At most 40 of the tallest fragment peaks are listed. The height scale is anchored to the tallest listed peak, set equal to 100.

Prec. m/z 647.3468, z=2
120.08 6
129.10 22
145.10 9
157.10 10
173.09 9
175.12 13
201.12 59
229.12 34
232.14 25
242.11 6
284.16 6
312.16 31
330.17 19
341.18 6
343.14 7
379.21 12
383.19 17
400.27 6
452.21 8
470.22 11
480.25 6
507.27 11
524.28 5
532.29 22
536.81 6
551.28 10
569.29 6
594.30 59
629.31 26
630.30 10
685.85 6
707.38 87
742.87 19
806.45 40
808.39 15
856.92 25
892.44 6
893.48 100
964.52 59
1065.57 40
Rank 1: DLTASVLSQGFR
How sure: 0.99
Modifications: none; Bond coverage: 9 of 11; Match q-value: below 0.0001; From protein: UDP-N-acetylmuramoyl-tripeptide--D-alanyl-D-alanine ligase (murF, B2UPL4); Observed mass: 1292.679 Da; Order not fixed by the main ion series: D1-L2, G10-F11
Fragment ions: y8+ at 893.48, y6+ at 707.38, y9+ at 964.52, a2+ at 201.12, y5+ at 594.30, y7+ at 806.45, y10+ at 1065.57, b2+ at 229.12, b3-H2O+ at 312.16, b3+ at 330.17, b4-H2O+ at 383.19, y1+ at 175.12, y3+ at 379.21, y4+ at 507.27, b5-H2O+ at 470.22, internal TA-CO at 145.10, internal TA at 173.09, immonium F at 120.08, b6-H2O+ at 569.29, y10-H2O++ at 524.28

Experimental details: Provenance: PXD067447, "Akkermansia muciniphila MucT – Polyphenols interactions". Derived from Akkermansia muciniphila ATCC BAA-835. Experimental condition: strain: MucT (ATCC BAA-835); material: cells; medium: basal medium; treatment: vehicle control; time: 12 h. Enzymatic digestion was performed using trypsin. The measurements used Orbitrap Exploris 480 as the mass spectrometer and HCD for fragmentation.